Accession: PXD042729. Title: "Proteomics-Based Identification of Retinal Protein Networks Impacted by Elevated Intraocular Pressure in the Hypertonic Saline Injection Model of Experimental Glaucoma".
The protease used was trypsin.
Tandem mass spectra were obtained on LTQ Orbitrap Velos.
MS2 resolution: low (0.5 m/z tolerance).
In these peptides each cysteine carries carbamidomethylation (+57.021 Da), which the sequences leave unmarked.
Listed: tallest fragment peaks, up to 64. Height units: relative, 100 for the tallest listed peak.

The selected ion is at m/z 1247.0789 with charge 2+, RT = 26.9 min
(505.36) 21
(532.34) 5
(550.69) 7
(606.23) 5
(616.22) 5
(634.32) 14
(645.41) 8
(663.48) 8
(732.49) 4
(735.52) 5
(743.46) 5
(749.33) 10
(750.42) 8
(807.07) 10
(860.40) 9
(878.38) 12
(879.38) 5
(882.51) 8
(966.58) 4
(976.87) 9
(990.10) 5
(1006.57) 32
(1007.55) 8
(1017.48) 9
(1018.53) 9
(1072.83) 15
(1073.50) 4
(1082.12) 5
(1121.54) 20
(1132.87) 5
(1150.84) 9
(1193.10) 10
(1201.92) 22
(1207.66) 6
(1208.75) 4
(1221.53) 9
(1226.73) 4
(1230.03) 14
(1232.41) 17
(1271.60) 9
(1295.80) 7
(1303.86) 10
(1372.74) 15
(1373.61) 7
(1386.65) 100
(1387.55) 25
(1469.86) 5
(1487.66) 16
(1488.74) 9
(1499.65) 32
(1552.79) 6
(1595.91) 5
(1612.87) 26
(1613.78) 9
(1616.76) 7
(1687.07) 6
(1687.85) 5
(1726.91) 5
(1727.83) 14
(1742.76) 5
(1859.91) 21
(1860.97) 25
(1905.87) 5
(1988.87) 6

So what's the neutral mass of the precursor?
Result 2492.143 Da; calc: (m/z − 1.00728) × 2.

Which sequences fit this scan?
MSIQEYELIHQDKEDEGCLR
Conf.: 99%

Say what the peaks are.
1386.65 (y11), 1006.57 (y8), 1499.65 (y12), 1612.87 (y13), 1387.55 (y11 isotope), 1860.97 (b15 isotope), 1859.91 (b15), 505.36 (y4), 1121.54 (y9), 1487.66 (b12), 1372.74 (b11), 1727.83 (b14-NH3), 634.32 (y5), 878.38 (y7), 807.07 (y13++), 749.33 (y6), 1488.74 (b12 isotope), 860.40 (y7-H2O), 1017.48 (y16++), 1613.78 (y13 isotope), 1007.55 (y8 isotope), 1373.61 (b11 isotope), 1988.87 (b16), 879.38 (y7 isotope), 1469.86 (b12-H2O), 1726.91 (b14-H2O), 1595.91 (y13-NH3), 966.58 (a8), 732.49 (y6-NH3), 1226.73 (b10-H2O)

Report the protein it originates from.
Phosducin (Pdc, P20942), residues 72 to 91.

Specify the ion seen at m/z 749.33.
Identity of m/z 749.33: y6 - the last 6 residues (DEGCLR), charge 1+.

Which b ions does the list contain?
b11, b12, b15 and b16.